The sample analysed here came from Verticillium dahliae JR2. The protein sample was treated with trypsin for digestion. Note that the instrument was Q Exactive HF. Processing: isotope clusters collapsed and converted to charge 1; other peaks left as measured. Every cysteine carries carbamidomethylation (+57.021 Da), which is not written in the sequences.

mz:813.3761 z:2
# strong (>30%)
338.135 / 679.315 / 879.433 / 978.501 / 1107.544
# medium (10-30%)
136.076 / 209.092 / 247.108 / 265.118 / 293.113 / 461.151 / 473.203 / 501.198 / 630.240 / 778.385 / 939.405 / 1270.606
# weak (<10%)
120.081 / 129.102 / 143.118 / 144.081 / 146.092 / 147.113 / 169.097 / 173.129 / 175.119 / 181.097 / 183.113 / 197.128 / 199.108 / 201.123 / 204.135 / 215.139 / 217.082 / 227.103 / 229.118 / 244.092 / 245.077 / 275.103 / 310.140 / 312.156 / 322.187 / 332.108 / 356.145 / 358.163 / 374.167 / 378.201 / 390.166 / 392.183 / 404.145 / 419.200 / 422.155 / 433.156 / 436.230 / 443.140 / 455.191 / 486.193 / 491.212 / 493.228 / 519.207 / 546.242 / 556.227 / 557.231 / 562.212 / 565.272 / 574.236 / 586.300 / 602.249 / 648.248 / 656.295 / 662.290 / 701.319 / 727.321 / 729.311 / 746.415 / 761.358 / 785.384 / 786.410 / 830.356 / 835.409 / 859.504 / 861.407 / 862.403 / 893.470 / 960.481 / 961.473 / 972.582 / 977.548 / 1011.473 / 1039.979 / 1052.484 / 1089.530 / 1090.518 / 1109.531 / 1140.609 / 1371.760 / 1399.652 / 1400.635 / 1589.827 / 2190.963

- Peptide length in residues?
  The peptide has 13 residues.

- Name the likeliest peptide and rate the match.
  EPEYEVTVNENFR
Match confidence: confident, 99%

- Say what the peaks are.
  120.08: imm(F) | 136.08: imm(Y) | 173.13: int. VT-CO | 175.12: y1 | 183.11: int. VT-H2O | 199.11: a2 | 201.12: int. VT | 209.09: b2-H2O | 227.10: b2 | 229.12: int. EV | 244.09: int. NE | 265.12: int. EY-CO | 275.10: int. EY-H2O | 293.11: int. EY | 322.19: y2 | 338.14: b3-H2O | 356.15: b3 | 390.17: int. PEY | 392.18: int. YEV | 404.15: int. EYE-H2O | 419.20: y3-NH3 | 422.16: int. EYE | 436.23: y3 | 491.21: a4 | 493.23: int. YEVT | 501.20: b4-H2O | 519.21: b4 | 565.27: y4 | 630.24: b5-H2O | 648.25: b5 | 662.29: y5-NH3 | 679.32: y5 | 729.31: b6-H2O | 761.36: y6-NH3 | 778.39: y6 | 830.36: b7-H2O | 862.40: y7-NH3 | 879.43: y7 | 960.48: y8-H2O | 961.47: y8-NH3 | 978.50: y8 | 1089.53: y9-H2O | 1090.52: y9-NH3 | 1107.54: y9 | 1270.61: y10 | 1399.65: y11

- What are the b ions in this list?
  b2, b3, b4 and b5.

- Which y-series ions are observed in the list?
  y1, y2, y3, y4, y5, y6, y7, y8, y9, y10 and y11.

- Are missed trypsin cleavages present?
  Zero.

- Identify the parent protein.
  Amidohydrolase 3 domain-containing protein (BJF96_g3281, A0AA44WLK9), residues 466 to 478; it is shared, with other genes numbering 1.